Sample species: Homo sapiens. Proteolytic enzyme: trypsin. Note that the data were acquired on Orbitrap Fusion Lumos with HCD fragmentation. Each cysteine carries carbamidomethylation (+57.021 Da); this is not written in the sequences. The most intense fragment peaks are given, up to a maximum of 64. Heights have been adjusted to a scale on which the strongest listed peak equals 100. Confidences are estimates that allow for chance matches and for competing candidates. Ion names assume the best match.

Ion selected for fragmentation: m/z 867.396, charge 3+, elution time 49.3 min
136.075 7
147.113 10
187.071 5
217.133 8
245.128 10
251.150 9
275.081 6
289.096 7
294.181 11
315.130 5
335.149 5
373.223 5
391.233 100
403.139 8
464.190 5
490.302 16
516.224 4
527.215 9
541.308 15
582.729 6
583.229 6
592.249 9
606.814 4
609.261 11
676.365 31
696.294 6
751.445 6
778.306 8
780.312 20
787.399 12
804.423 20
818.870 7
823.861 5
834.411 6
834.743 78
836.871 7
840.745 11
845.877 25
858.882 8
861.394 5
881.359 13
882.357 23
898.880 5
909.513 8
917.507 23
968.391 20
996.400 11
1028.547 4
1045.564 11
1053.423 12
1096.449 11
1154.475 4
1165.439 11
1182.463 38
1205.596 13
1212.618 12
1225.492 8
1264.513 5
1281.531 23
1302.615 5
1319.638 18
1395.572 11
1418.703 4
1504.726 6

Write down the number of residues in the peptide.
It contains 23 residues.

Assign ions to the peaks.
147.113  y1
187.071  internal GE
217.133  internal PF-CO
245.128  internal PF
251.150  b2
275.081  internal NC
289.096  internal CQ
294.181  y2
315.130  internal QGE
373.223  y3-H2O
391.233  y3
403.139  internal NCQ
490.302  y4
516.224  internal NCQL
527.215  b10++
582.729  b11-H2O++
583.229  b11-H2O++ isotope
609.261  b5
676.365  y6
696.294  b6
778.306  b14++
787.399  y7-NH3
804.423  y7
861.394  precursor-H2O+++
882.357  b8
898.880  b16++
917.507  y8
996.400  b9
1028.547  y9-NH3
1045.564  y9
1053.423  b10
1154.475  a11
1165.439  b11-NH3
1182.463  b11
1205.596  y10
1264.513  b12-NH3
1281.531  b12
1302.615  y11-NH3
1319.638  y11
1395.572  b13
1418.703  y12

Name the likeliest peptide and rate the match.
- IHDQDSGENGEVNCQLQGEVPFK (confidence 0.99)

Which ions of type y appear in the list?
y1, y2, y3, y4, y6, y7, y8, y9, y10, y11 and y12.